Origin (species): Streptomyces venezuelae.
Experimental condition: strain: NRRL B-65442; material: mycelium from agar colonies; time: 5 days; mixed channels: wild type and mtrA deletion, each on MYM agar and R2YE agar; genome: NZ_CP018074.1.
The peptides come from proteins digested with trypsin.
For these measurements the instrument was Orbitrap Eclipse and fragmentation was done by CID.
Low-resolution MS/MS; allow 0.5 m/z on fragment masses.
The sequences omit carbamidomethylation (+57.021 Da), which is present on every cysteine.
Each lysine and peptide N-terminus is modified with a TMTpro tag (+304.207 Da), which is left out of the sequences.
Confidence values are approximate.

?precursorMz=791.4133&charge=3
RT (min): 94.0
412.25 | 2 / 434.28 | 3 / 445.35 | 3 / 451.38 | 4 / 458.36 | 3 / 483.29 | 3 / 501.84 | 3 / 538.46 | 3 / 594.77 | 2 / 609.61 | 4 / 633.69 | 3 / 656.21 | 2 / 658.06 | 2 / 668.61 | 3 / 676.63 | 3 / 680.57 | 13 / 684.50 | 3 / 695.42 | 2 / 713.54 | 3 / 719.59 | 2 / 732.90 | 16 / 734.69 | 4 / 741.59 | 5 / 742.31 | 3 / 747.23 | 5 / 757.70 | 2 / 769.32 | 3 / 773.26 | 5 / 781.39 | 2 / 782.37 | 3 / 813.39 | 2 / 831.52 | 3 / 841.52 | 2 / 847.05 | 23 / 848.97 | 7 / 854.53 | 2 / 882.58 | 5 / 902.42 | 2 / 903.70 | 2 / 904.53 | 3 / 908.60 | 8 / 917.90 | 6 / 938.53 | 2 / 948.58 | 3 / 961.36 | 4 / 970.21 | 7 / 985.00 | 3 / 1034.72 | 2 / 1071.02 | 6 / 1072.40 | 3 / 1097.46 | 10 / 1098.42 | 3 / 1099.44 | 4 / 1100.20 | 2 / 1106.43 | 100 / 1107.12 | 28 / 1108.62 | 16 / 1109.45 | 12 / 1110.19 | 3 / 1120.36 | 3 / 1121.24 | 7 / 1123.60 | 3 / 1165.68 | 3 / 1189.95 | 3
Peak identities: 847.05 b13++; 732.90 b11++; 680.57 y4+; 908.60 y6+; 451.38 y1+; 538.46 y2+
Peptide: ELEAFAAFGSDLDAASK, carrying a sodium ion in place of a proton (+21.982 Da) at an undetermined site [40%] / anything else [60%]
Measured neutral mass: 2371.218 Da